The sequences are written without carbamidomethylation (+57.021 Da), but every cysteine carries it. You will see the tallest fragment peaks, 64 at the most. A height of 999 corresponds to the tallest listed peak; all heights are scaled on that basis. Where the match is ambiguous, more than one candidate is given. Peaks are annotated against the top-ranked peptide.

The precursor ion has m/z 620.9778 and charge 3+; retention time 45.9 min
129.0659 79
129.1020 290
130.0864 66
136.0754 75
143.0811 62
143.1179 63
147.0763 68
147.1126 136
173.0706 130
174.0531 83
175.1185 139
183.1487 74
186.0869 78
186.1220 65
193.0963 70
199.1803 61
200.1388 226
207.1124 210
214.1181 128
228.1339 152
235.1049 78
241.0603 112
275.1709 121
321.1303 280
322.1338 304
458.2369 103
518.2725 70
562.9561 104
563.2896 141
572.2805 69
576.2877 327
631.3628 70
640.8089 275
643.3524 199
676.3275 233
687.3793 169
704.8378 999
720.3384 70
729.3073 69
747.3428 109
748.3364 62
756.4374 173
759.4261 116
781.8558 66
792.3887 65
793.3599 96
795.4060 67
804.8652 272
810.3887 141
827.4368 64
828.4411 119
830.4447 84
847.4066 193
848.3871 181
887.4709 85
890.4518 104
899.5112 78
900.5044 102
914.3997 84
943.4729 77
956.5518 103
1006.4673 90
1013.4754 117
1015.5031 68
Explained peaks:
  129.1020 y(1)-H2O
  130.0864 y(1)-NH3
  147.0763 a(2)
  147.1126 y(1)
  562.9561 y(15)³⁺
  563.2896 y(15)³⁺ iso1
  793.3599 y(7)
  795.4060 y(14)²⁺
  1006.4673 y(9)
Interpretation: SSPLDNKLNVEDVDSTK (0.90)
Modifications: none | Theoretical neutral mass: 1859.9113 Da | Mass error: +0.2 ppm | Matched intensity: 12% | Cleavages seen: 5 of 16 | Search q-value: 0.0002 | Protein: Secretogranin-3 (SCG3, Q8WXD2) | Organism: Homo sapiens

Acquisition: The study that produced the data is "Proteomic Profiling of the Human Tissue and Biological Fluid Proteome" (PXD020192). Sample: Homo sapiens. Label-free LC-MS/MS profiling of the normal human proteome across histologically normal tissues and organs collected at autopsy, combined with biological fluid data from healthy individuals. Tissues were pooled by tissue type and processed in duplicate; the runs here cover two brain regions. The sample: material: frontal cortex; clinical group: normal. Cleaved with trypsin. Spectra were recorded on Q Exactive HF using HCD fragmentation.